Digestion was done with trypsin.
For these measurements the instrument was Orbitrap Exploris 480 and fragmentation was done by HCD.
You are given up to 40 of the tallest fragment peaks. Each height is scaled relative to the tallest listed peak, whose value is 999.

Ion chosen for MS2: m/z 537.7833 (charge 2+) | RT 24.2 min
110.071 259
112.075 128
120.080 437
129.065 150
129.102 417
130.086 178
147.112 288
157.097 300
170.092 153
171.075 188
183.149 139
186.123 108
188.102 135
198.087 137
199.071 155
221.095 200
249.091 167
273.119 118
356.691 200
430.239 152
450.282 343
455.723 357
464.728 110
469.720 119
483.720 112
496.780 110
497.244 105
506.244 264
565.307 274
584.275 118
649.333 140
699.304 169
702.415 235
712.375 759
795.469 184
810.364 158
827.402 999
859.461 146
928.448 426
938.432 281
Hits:
* QSPLNIQM(+15.99)K: 90%
Modifications: oxidation on M8; Elemental formula: C45H79N13O15S; Calculated monoisotopic mass: 1073.5539 Da; Precursor neutral mass: 1073.552 Da; Residues the ladder does not order: Q1-S2, P3-L4, N5-M8
Labelled peaks: b8 at 928.448, y1-H2O at 129.102, y1 at 147.112, y7-CH4SO at 795.469, y1-NH3 at 130.086, b2-NH3 at 199.071, y7 2+ at 430.239, y7 at 859.461, y5 at 649.333, b2-H2O at 198.087, a2 at 188.102
Probably mixed in: M(+15.99)TDFDRFK (2+), giving b2 at 249.091, y3 at 450.282, y4 at 565.307, y5 at 712.375, y6 at 827.402